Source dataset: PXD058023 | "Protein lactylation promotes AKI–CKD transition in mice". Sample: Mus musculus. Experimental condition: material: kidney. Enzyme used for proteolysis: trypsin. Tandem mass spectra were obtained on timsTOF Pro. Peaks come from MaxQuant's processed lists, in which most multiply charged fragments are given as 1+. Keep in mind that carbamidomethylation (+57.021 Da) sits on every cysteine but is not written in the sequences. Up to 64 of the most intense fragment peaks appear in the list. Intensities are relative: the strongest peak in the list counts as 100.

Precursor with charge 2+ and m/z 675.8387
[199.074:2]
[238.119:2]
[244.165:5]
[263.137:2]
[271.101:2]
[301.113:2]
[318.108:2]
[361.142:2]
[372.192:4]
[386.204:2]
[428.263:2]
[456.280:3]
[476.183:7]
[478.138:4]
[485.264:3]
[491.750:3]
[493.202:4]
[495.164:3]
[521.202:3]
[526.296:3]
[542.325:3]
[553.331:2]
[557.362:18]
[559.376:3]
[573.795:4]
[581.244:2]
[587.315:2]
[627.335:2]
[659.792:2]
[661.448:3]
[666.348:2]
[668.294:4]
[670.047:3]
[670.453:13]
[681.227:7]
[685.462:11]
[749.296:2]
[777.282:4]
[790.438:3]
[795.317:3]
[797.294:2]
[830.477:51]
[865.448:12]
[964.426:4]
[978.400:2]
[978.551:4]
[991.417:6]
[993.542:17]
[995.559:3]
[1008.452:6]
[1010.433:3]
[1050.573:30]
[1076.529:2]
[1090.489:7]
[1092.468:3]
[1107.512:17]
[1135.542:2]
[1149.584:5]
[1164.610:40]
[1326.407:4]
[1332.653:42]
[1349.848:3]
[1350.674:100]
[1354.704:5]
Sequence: DANGYCIK[hydroxyisobutyryl]VPK
Certainty: probable, 90%
Matched intensity: 64%
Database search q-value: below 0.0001
Protein match: Long-chain fatty acid transport protein 2 (Slc27a2, O35488)
Protein positions: 409-419
Species: Mus musculus
Order taken from the database: D1-A2, P10-K11
Annotation: y2+ (244.17); b3+ (301.11); a5+ (493.20); int. NGYC (495.16); b5+ (521.20); y4+ (557.36); y5+ (670.45); b6+ (681.23); b7-NH3+ (777.28); y6+ (830.48); b8-NH3+ (991.42); y7+ (993.54); b8+ (1008.45); y8+ (1050.57); b9-NH3+ (1090.49); b9+ (1107.51); y9+ (1164.61); parent+ (1350.67)